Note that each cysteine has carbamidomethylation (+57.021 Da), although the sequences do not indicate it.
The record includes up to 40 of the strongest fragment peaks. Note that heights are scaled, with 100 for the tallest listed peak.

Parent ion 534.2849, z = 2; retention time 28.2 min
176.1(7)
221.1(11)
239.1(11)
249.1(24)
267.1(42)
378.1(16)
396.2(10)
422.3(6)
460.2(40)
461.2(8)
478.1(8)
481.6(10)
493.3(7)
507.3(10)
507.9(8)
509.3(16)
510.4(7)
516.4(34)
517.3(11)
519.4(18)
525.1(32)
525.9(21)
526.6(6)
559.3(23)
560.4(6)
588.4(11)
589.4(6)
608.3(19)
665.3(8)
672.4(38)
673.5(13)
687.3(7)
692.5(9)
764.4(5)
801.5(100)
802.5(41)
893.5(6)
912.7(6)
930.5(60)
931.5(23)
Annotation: y4 460.2, y5 559.3, y6 672.4, y7 801.5, y8 930.5, b2 267.1, b3 396.2, b4 509.3, b5 608.3, b6 665.3, b7 764.4, b8 893.5, b2-18 249.1, b3-18 378.1, a2 239.1, precursor-18^2+ 525.1, y4 13C 461.2, b4 13C 510.4, y5 13C 560.4, y6 13C 673.5, y7 13C 802.5, y8 13C 931.5
Peptide call: HEELVGVER [firm]
Mods: none | Chemical formula: C45H74N14O16 | Mass error: +13.6 ppm | Order taken from the database: none

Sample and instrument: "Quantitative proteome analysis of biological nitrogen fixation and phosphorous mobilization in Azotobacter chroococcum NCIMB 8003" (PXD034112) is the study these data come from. Recorded for this sample: organism: Azotobacter chroococcum; strain: NCIMB 8003; material: cells. Protein cleavage by trypsin. Instrument: Orbitrap Fusion; fragmentation: CID. Fragment masses are of low resolution, good to about 0.5 m/z.